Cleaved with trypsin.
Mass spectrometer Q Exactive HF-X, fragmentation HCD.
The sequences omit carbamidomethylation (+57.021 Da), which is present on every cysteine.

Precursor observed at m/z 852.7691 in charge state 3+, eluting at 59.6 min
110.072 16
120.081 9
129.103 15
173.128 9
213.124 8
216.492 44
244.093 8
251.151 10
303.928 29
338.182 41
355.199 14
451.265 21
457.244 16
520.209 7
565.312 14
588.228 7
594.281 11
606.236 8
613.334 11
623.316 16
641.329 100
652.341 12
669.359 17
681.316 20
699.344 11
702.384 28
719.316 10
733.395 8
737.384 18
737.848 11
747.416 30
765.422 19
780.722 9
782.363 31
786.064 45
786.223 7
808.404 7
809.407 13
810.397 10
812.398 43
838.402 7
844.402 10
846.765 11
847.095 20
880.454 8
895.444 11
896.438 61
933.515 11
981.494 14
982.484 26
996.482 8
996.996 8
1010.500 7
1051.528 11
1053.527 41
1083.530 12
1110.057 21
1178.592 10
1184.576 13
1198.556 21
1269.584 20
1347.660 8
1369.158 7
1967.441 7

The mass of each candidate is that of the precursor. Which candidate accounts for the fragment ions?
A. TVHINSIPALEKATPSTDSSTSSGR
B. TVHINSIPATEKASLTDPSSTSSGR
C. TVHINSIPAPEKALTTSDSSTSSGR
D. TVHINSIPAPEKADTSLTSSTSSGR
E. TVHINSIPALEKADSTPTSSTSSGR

The answer is D. Looking at matched b and y ions, we get 14 for A, 14 for B, 17 for C, 22 for D and 15 for E.

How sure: secure
Labelled peaks: 110.07 immonium H | 173.13 a2 | 251.15 internal HI | 338.18 b3 | 355.20 internal PEK | 451.27 b4 | 565.31 b5 | 594.28 y6 | 652.34 b6 | 681.32 y7 | 699.34 y14 2+ | 737.38 b14 2+ | 747.42 b7-H2O | 765.42 b7 | 782.36 y8 | 786.06 y23 3+ | 812.40 y16 2+ | 846.77 parent-H2O 3+ | 847.10 parent-NH3 3+ | 895.44 y9 | 896.44 y18 2+ | 933.52 b9 | 982.48 y10 | 996.48 y20 2+ | 1053.53 y21 2+ | 1083.53 y11 | 1110.06 y22 2+ | 1178.59 y23 2+ | 1198.56 y12 | 1269.58 y13